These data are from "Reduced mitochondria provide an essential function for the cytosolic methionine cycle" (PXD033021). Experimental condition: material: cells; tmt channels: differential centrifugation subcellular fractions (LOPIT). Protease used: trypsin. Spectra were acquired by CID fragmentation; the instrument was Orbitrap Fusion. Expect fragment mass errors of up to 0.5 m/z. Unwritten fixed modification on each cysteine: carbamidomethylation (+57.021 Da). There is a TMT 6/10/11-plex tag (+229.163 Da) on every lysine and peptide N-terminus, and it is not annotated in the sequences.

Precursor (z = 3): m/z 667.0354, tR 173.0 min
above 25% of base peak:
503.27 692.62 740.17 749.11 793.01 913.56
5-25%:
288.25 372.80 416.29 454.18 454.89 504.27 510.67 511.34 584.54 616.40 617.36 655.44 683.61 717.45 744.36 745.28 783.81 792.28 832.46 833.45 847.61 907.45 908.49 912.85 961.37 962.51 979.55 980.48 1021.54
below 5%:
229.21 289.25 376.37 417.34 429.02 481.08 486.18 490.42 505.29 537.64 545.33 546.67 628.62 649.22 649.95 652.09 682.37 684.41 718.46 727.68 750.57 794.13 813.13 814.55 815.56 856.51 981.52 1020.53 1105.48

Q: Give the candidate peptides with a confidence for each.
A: LMAAQYLFDTISQLR
P(correct): 0.99

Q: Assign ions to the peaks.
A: y2 +LR (288.25), y3 +Q (416.29), y4 +S (503.27), y6 +TI (717.45), y7 +D (832.46), y8 +F (979.55), y8^2 (490.42), b3 +LMA (545.33), b5 +AQ (744.36), b6 +Y (907.45), b7 +L (1020.53), b7^2 (510.67), b8^2 +F (584.54), b11^2 +DTI (749.11), b12^2 +S (792.28), b13^2 +Q (856.51), y8-NH3 (962.51), b11-H2O^2 (740.17), y5 or b4 (616.40), b10-H2O^2 or y11-H2O^2 (683.61), y11^2 or b10^2 (692.62), y3 M+1 (417.34), y4 M+1 (504.27), y6 M+1 (718.46), b5 M+1 (745.28), y7 M+1 (833.45), y8 M+1 (980.48)

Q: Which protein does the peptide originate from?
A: leucine--tRNA ligase (PAPYR_1880, A0ABQ8URH5), residues 968 to 982.

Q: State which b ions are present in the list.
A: b3, b5, b6, b7, b8, b11, b12 and b13.